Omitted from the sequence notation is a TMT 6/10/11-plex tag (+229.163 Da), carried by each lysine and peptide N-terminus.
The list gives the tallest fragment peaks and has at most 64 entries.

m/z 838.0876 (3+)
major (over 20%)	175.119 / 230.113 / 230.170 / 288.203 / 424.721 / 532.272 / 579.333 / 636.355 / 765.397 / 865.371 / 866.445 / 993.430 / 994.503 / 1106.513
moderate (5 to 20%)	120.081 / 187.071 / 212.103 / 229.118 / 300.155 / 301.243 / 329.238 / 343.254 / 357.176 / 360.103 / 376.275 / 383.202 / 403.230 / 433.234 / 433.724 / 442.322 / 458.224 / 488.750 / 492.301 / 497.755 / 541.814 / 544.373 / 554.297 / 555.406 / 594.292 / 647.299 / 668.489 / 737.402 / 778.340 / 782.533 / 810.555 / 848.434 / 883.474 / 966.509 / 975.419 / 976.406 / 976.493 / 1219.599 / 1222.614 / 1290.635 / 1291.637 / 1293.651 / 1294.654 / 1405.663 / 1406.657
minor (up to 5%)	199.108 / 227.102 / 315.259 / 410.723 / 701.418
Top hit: VYSGETQIDALIQSMDEDIR (0.99)
Formula: C104[13C]4H175N26[15N]O39S | Monoisotopic mass: 2511.2366 Da | Mass error: +1.7 ppm | Matched intensity: 79% | Bonds covered: 19 of 19 | Order taken from the database: none
Annotated peaks: 288.203 (y2+), 765.397 (b5+), 994.503 (b7+), 865.371 (y7+), 866.445 (b6+), 993.430 (y8+), 1106.513 (y9+), 175.119 (y1+), 636.355 (b4+), 230.170 (intact tag), 532.272 (y4+), 579.333 (b3+), 230.113 (TQ internal), 1222.614 (b9+), 976.406 (y8-NH3+), 492.301 (b2+), 329.238 (b1+), 848.434 (b6-H2O+), 1294.654 (b10+ 13C), 737.402 (a5+), 1293.651 (b10+), 778.340 (y6+), 300.155 (IDA internal), 975.419 (y8-H2O+), 1219.599 (y10+), 212.103 (TQ-H2O internal), 647.299 (y5+), 229.118 (ID internal), 1406.657 (y12+ 13C), 403.230 (y3+), 976.493 (b7-H2O+), 1405.663 (y12+), 966.509 (a7+), 1291.637 (y11+ 13C), 357.176 (QID internal), 301.243 (a1+), 187.071 (GE internal), 1290.635 (y11+), 458.224 (TQID internal), 360.103 (DED internal)

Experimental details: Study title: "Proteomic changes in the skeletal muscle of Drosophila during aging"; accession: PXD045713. Organism: Drosophila melanogaster. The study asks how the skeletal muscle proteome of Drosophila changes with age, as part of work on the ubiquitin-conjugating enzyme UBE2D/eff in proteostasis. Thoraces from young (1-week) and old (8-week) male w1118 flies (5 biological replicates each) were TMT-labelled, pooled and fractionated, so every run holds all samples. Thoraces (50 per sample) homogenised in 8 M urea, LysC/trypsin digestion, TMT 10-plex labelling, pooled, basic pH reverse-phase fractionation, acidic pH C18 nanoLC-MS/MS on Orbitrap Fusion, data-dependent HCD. Proteolysis was carried out with trypsin. Instrument: Orbitrap Fusion (fragmentation by HCD).